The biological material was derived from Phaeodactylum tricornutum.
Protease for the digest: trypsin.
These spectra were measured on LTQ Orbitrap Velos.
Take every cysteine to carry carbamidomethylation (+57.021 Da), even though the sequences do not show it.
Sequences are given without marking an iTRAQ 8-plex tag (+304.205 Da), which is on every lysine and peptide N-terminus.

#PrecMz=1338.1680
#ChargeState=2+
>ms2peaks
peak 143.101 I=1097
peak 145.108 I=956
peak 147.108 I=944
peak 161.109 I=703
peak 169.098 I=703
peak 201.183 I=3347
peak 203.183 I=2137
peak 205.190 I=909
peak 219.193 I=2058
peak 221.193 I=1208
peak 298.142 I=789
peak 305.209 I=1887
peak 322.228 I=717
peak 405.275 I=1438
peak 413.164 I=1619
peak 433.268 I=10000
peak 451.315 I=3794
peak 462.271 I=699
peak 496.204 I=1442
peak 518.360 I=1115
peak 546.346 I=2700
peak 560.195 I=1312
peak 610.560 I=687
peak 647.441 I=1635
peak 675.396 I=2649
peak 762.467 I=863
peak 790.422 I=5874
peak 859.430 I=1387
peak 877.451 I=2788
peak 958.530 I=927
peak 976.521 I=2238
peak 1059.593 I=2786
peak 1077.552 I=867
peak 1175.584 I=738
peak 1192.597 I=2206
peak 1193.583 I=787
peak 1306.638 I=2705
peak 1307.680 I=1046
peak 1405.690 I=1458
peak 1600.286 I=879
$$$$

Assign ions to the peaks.
451.315: y1 +K; 433.268: b1 +Q; 546.346: b2 +L; 675.396: b3 +E; 790.422: b4 +D; 877.451: b5 +S; 976.521: b6 +V; 1077.552: b7 +T; 1192.597: b8 +D; 1306.638: b9 +N; 1405.690: b10 +V; 1059.593: y7-CH4SO; 859.430: b5-H2O; 1175.584: b8-NH3; 405.275: a1; 518.360: a2; 169.098: PA internal; 413.164: PAED internal; 560.195: PAEDM[+15.9949] internal; 305.209: tag ion

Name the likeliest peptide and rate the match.
  QLEDSVTDNVM[+15.9949]PAEDM[+15.9949]IK 99%